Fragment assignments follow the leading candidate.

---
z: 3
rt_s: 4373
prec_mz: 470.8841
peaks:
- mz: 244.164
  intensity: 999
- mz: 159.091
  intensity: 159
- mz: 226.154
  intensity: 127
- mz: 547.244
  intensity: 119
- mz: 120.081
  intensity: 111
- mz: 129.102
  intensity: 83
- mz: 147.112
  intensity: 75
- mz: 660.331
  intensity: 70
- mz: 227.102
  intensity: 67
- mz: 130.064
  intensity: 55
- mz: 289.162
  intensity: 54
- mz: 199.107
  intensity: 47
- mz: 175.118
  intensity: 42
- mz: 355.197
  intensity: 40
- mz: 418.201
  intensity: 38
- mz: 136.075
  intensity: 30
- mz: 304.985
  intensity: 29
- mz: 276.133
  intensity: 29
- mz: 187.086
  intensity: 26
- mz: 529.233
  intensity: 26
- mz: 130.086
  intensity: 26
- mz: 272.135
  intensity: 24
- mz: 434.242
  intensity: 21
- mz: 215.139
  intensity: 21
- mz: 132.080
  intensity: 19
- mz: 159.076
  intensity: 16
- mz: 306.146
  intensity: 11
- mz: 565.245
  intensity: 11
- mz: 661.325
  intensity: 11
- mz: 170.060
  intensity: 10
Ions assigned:
175.118 y1
289.162 y2
418.201 y3
547.244 y4
660.331 y5
159.076 b2
306.146 b3
565.245 b5
272.135 y2-NH3
529.233 y4-H2O
120.081 imm. F
159.091 imm. W
Best hit: TGFQMWLEENR
Est. probability: 0.99
Other candidates: none close
PTMs: none
Theoretical neutral mass: 1409.6398 Da
Mass error: -6.6 ppm
Share of listed intensity explained: 28%
Taxon: Mus musculus

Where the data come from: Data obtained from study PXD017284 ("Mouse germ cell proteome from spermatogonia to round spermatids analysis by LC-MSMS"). The material is from Mus musculus. Sample conditions: material: male germ cells; fraction: fraction 2. Proteins were subjected to digestion with trypsin. These are HCD spectra acquired on Q Exactive HF.